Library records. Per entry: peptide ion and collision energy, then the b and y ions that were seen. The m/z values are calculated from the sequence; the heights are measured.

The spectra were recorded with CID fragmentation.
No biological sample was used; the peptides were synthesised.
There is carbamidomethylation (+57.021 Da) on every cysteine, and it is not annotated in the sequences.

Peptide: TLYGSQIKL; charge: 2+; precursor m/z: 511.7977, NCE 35
215.1390 -- 29 <b2>
260.1969 -- 9 <y2>
373.2809 -- 3 <y3>
378.2024 -- 8 <b3>
404.7318 -- 17 <y7^2>
435.2238 -- 1 <b4>
446.2504 -- 20 <b8^2>
588.3715 -- 3 <y5>
645.3930 -- 20 <y6>
650.3144 -- 2 <b6>
763.3985 -- 21 <b7>
808.4564 -- 100 <y7>
891.4935 -- 9 <b8>

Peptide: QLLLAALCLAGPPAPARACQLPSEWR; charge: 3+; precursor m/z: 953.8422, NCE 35
355.2340 -- 3 <b3>
361.1983 -- 1 <y2>
468.3181 -- 2 <b4>
539.3552 -- 2 <b5>
610.3923 -- 2 <b6>
651.8222 -- 5 <y10^2>
674.3256 -- 12 <y5>
723.4763 -- 5 <b7>
735.8672 -- 18 <y12^2>
787.4097 -- 2 <y6>
819.9121 -- 2 <y14^2>
857.4952 -- 4 <b17^2>
868.4385 -- 100 <y15^2>
883.5070 -- 5 <b8>
893.0138 -- 3 <b18^2>
896.9492 -- 92 <y16^2>
915.4683 -- 3 <y7>
932.4678 -- 30 <y17^2>
973.0292 -- 1 <b19^2>
989.0098 -- 5 <y18^2>
996.5911 -- 3 <b9>
1037.0585 -- 5 <b20^2>
1067.6282 -- 16 <b10>
1069.0251 -- 18 <y19^2>
1075.4989 -- 4 <y8>
1093.6005 -- 8 <b21^2>
1124.6497 -- 20 <b11>
1125.5671 -- 29 <y20^2>
1142.1268 -- 3 <b22^2>
1146.5360 -- 8 <y9>
1161.0857 -- 23 <y21^2>
1196.6042 -- 22 <y22^2>
1250.1642 -- 3 <b24^2>
1253.1464 -- 16 <y23^2>
1309.6884 -- 14 <y24^2>
1343.2039 -- 2 <b25^2>
1389.7922 -- 3 <b14>

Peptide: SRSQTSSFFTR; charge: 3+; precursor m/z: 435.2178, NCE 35
276.1666 -- 1 <y2>
280.6430 -- 1 <b5^2>
285.6554 -- 4 <y4^2>
324.1590 -- 4 <b6^2>
329.1714 -- 3 <y5^2>
367.6750 -- 3 <b7^2>
372.6874 -- 2 <y6^2>
423.2350 -- 100 <y3>
441.2092 -- 2 <b8^2>
514.7434 -- 2 <b9^2>
560.2787 -- 1 <b5>
570.3035 -- 6 <y4>
647.3107 -- 2 <b6>
657.3355 -- 6 <y5>
734.3428 -- 1 <b7>

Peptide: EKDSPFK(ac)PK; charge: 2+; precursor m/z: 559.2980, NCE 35
230.6055 -- 4 <b4^2>
244.1656 -- 38 <y2>
258.1448 -- 6 <b2>
329.6998 -- 1 <y5^2>
373.1718 -- 18 <b3>
414.2711 -- 16 <y3>
460.2038 -- 10 <b4>
486.2453 -- 2 <b8^2>
494.7767 -- 27 <y8^2>
658.3923 -- 75 <y5>
704.3250 -- 2 <b6>
745.4243 -- 49 <y6>
860.4512 -- 100 <y7>
874.4305 -- 22 <b7>
971.4833 -- 4 <b8>

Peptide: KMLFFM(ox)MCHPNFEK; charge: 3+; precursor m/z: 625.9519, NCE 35
212.1155 -- 1 <y3^2>
260.1427 -- 2 <b2>
276.1554 -- 2 <y2>
317.6634 -- 2 <y5^2>
373.2268 -- 2 <b3>
386.1928 -- 3 <y6^2>
407.7032 -- 2 <b6^2>
423.2238 -- 6 <y3>
466.2082 -- 2 <y7^2>
520.2952 -- 7 <b4>
531.7284 -- 4 <y8^2>
537.2667 -- 3 <y4>
553.2387 -- 5 <b8^2>
605.2461 -- 14 <y9^2>
634.3195 -- 17 <y5>
667.3636 -- 3 <b5>
670.2946 -- 4 <b10^2>
678.7803 -- 15 <y10^2>
727.3160 -- 5 <b11^2>
752.3145 -- 15 <y11^2>
771.3784 -- 7 <y6>
800.8502 -- 9 <b12^2>
808.8566 -- 60 <y12^2>
814.3990 -- 2 <b6>
865.3715 -- 27 <b13^2>
874.3768 -- 100 <y13^2>
931.4091 -- 5 <y7>
945.4395 -- 2 <b7>
1062.4496 -- 3 <y8>
1105.4701 -- 6 <b8>

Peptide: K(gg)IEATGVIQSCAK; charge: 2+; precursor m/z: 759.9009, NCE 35
353.6812 -- 3 <y6^2>
356.2292 -- 24 <b2>
357.6927 -- 3 <b6^2>
378.1806 -- 4 <y3>
465.2126 -- 18 <y4>
485.2718 -- 25 <b3>
527.7982 -- 4 <b9^2>
556.3090 -- 18 <b4>
571.3142 -- 1 <b10^2>
582.2899 -- 1 <y11^2>
593.2712 -- 22 <y5>
651.3295 -- 1 <b11^2>
657.3566 -- 24 <b5>
686.8481 -- 2 <b12^2>
706.3552 -- 38 <y6>
714.3781 -- 6 <b6>
805.4236 -- 10 <y7>
813.4465 -- 21 <b7>
862.4451 -- 53 <y8>
926.5306 -- 17 <b8>
963.4928 -- 45 <y9>
1034.5299 -- 55 <y10>
1054.5891 -- 12 <b9>
1141.6212 -- 4 <b10>
1163.5725 -- 100 <y11>
1276.6566 -- 5 <y12>
1301.6519 -- 2 <b11>
1372.6890 -- 4 <b12>

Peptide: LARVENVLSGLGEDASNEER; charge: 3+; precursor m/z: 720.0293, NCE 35
217.1057 -- 3 <y3^2>
274.1272 -- 3 <y4^2>
285.1739 -- 11 <b5^2>
304.1616 -- 16 <y2>
317.6432 -- 2 <y5^2>
341.2296 -- 6 <b3>
342.1954 -- 8 <b6^2>
353.1617 -- 4 <y6^2>
391.7296 -- 3 <b7^2>
410.6752 -- 4 <y7^2>
433.2041 -- 19 <y3>
440.2980 -- 2 <b4>
448.2716 -- 15 <b8^2>
475.1965 -- 5 <y8^2>
491.7876 -- 26 <b9^2>
503.7072 -- 22 <y9^2>
520.2984 -- 30 <b10^2>
547.2471 -- 43 <y4>
560.2493 -- 18 <y10^2>
569.3406 -- 25 <b5>
576.8404 -- 65 <b11^2>
588.7600 -- 24 <y11^2>
605.3511 -- 47 <b12^2>
632.2760 -- 12 <y12^2>
634.2791 -- 73 <y5>
669.8724 -- 48 <b13^2>
683.3835 -- 22 <b6>
688.8181 -- 17 <y13^2>
705.3162 -- 66 <y6>
727.3859 -- 5 <b14^2>
738.3522 -- 9 <y14^2>
762.9045 -- 82 <b15^2>
782.4519 -- 26 <b7>
795.3737 -- 4 <y15^2>
806.4205 -- 57 <b16^2>
820.3431 -- 55 <y7>
859.8950 -- 17 <y16^2>
863.4420 -- 44 <b17^2>
895.5359 -- 27 <b8>
909.4292 -- 5 <y17^2>
927.9633 -- 48 <b18^2>
949.3857 -- 51 <y8>
982.5680 -- 19 <b9>
987.4798 -- 8 <y18^2>
992.4846 -- 54 <b19^2>
1006.4072 -- 100 <y9>
1022.9984 -- 4 <y19^2>
1039.5895 -- 30 <b10>
1119.4912 -- 6 <y10>
1152.6736 -- 17 <b11>
1176.5127 -- 6 <y11>
1209.6949 -- 8 <b12>
1263.5448 -- 8 <y12>
1338.7375 -- 2 <b13>

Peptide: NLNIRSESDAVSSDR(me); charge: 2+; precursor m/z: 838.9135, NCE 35
342.1772 -- 4 <b3>
391.1936 -- 1 <y3>
455.2613 -- 1 <b4>
478.2256 -- 5 <y4>
550.7702 -- 2 <b10^2>
577.2940 -- 5 <y5>
600.3044 -- 2 <b11^2>
611.3624 -- 8 <b5>
611.7866 -- 3 <y11^2>
648.3311 -- 89 <y6>
668.3286 -- 11 <y12^2>
698.3944 -- 2 <b6>
725.3500 -- 3 <y13^2>
744.8499 -- 3 <b14^2>
763.3581 -- 4 <y7>
781.8921 -- 4 <y14^2>
827.4370 -- 14 <b7>
850.3901 -- 13 <y8>
914.4690 -- 3 <b8>
979.4327 -- 5 <y9>
1029.4960 -- 100 <b9>
1066.4647 -- 22 <y10>
1100.5331 -- 8 <b10>
1199.6014 -- 15 <b11>
1286.6335 -- 3 <b12>
1373.6655 -- 2 <b13>
1488.6925 -- 44 <b14>

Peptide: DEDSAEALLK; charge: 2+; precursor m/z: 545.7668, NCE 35
245.0768 -- 33 <b2>
260.1969 -- 13 <y2>
360.1038 -- 17 <b3>
366.2185 -- 1 <y7^2>
373.2809 -- 8 <y3>
423.7320 -- 2 <y8^2>
444.3181 -- 13 <y4>
447.1358 -- 15 <b4>
488.2533 -- 5 <y9^2>
518.1729 -- 18 <b5>
573.3607 -- 23 <y5>
644.3978 -- 29 <y6>
647.2155 -- 12 <b6>
718.2526 -- 13 <b7>
731.4298 -- 35 <y7>
831.3367 -- 11 <b8>
846.4567 -- 100 <y8>
944.4207 -- 15 <b9>

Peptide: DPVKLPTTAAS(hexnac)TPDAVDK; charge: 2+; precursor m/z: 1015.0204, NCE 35
312.1554 -- 5 <b3>
361.2082 -- 1 <y3>
432.2453 -- 7 <y4>
440.2504 -- 7 <b4>
553.3344 -- 25 <b5>
639.8066 -- 1 <y11^2>
644.3250 -- 14 <y6>
745.3727 -- 2 <y7>
852.4825 -- 4 <b8>
859.4464 -- 18 <y15^2>
884.4542 -- 1 <b16^2>
908.9806 -- 6 <y16^2>
923.5197 -- 7 <b9>
941.9677 -- 3 <b17^2>
957.5070 -- 100 <y17^2>
994.5568 -- 4 <b10>
1035.4840 -- 4 <y8>
1106.5211 -- 5 <y9>
1177.5583 -- 4 <y10>
1278.6060 -- 2 <y11>
1284.6682 -- 3 <b11>
1385.7158 -- 4 <b12>
1476.7064 -- 64 <y13>
1589.7905 -- 13 <y14>
1597.7955 -- 7 <b14>
1882.9280 -- 1 <b17>

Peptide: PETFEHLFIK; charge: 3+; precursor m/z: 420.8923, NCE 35
147.1128 -- 11 <y1>
227.1026 -- 15 <b2>
260.1969 -- 6 <y2>
328.1503 -- 6 <b3>
329.2078 -- 23 <y5^2>
371.1638 -- 43 <b6^2>
393.7291 -- 5 <y6^2>
407.2653 -- 24 <y3>
427.7058 -- 20 <b7^2>
467.2633 -- 10 <y7^2>
475.2187 -- 5 <b4>
501.2400 -- 29 <b8^2>
517.7871 -- 100 <y8^2>
520.3494 -- 36 <y4>
557.7820 -- 19 <b9^2>
582.3084 -- 49 <y9^2>
604.2613 -- 13 <b5>
657.4083 -- 11 <y5>
741.3203 -- 9 <b6>
786.4509 -- 7 <y6>
854.4043 -- 4 <b7>
933.5193 -- 2 <y7>
1001.4727 -- 10 <b8>

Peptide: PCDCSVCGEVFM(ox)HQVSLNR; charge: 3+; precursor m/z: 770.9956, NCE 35
258.0907 -- 11 <b2>
294.6768 -- 5 <y5^2>
373.1176 -- 16 <b3>
402.2459 -- 5 <y3>
427.2356 -- 5 <y7^2>
489.2780 -- 24 <y4>
533.1483 -- 14 <b4>
574.2875 -- 11 <y9^2>
588.3464 -- 19 <y5>
620.1803 -- 5 <b5>
623.8217 -- 19 <y10^2>
688.3430 -- 5 <y11^2>
716.4050 -- 38 <y6>
719.2487 -- 8 <b6>
796.8690 -- 27 <y13^2>
798.2909 -- 5 <b13^2>
846.4033 -- 16 <y14^2>
853.4639 -- 24 <y7>
862.3202 -- 11 <b14^2>
879.2794 -- 8 <b7>
889.9193 -- 24 <y15^2>
911.8544 -- 5 <b15^2>
936.3008 -- 14 <b8>
955.3704 -- 3 <b16^2>
969.9346 -- 32 <y16^2>
1000.4993 -- 14 <y8>
1027.4481 -- 100 <y17^2>
1065.3434 -- 11 <b9>
1068.9340 -- 5 <b18^2>
1107.4634 -- 32 <y18^2>
1147.5677 -- 19 <y9>
1164.4119 -- 11 <b10>
1246.6361 -- 5 <y10>
1432.7002 -- 3 <y12>